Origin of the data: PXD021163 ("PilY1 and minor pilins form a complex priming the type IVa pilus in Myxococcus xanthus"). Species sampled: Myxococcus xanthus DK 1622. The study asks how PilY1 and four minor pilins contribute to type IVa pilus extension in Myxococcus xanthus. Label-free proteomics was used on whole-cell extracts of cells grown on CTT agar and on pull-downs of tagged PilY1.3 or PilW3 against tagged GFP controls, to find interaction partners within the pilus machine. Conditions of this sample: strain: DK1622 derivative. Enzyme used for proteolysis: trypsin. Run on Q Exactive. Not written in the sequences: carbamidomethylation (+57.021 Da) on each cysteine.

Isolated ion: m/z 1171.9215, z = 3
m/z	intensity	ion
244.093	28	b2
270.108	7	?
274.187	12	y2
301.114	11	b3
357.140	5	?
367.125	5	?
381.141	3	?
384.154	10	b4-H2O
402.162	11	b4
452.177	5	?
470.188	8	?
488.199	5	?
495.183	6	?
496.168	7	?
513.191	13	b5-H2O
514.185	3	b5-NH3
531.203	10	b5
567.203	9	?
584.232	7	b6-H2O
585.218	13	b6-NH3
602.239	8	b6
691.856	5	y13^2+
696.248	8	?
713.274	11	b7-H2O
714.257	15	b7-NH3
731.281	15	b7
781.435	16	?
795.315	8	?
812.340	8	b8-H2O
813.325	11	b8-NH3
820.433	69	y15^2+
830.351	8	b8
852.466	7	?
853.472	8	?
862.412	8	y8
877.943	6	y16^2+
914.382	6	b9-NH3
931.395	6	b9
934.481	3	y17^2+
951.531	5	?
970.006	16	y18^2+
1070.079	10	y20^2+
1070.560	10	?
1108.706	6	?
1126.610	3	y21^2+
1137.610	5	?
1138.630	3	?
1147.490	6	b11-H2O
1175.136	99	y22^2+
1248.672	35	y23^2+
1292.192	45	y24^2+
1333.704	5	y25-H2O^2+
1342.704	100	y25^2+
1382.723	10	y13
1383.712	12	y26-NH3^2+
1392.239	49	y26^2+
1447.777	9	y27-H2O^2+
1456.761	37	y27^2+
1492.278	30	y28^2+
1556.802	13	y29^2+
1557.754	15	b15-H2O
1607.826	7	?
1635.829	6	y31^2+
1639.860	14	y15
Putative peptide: NEGTEAEVTSFPITVALDTRPPNVLPGMSSEVR, probability 99%
PTMs: none
Calculated monoisotopic mass: 3512.7457 Da
Precursor mass error: -0.9 ppm
Share of listed intensity explained: 85%
Bond coverage: 19 of 32
Source protein: Efflux transporter, RND family, MFP subunit (MXAN_4175, Q1D4S3)
Position in protein: 269-301
Neutral mass: 3512.743 Da
Residues the ladder does not order: N1-E2, T14-V15, T19-R20, P21-L25, P26-E31, V32-R33